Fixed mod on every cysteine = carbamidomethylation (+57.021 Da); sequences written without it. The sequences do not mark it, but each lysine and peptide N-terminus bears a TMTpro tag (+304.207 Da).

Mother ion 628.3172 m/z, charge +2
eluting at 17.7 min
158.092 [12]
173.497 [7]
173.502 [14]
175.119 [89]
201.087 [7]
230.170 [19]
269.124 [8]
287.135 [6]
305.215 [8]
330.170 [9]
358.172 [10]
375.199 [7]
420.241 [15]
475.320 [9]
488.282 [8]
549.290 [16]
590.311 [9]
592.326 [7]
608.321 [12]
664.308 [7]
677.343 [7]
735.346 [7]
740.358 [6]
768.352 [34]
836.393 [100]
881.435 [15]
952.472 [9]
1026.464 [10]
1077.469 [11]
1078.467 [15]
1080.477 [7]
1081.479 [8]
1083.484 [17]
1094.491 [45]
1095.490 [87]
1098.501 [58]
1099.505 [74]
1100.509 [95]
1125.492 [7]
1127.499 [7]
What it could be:
- DTSCLAER: secure, 99%
Theoretical neutral mass: 1254.6199 Da
Mass error: -0.0 ppm
Intensity explained: 39%
Cleavages seen: 7 of 7
Species: Rattus norvegicus
Precursor neutral mass: 1254.620 Da
Order taken from the database: none
Ion assignments: y1-NH3 at 158.092 | y1 at 175.119 | y2-NH3 at 287.135 | cleaved tag at 305.215 | y3-NH3 at 358.172 | y3 at 375.199 | b1 at 420.241 | y4 at 488.282 | b3-H2O at 590.311 | b3 at 608.321 | y6 at 735.346 | a4 at 740.358 | b4 at 768.352 | y7 at 836.393 | b5 at 881.435 | b6 at 952.472

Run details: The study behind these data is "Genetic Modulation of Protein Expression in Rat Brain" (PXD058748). Biological source: Rattus norvegicus. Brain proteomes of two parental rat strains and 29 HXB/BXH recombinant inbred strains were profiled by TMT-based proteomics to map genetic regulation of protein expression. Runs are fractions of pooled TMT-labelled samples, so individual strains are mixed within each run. Recorded for this sample: material: whole brain. The peptides result from digestion with trypsin. Mass spectrometer Orbitrap Fusion, fragmentation HCD.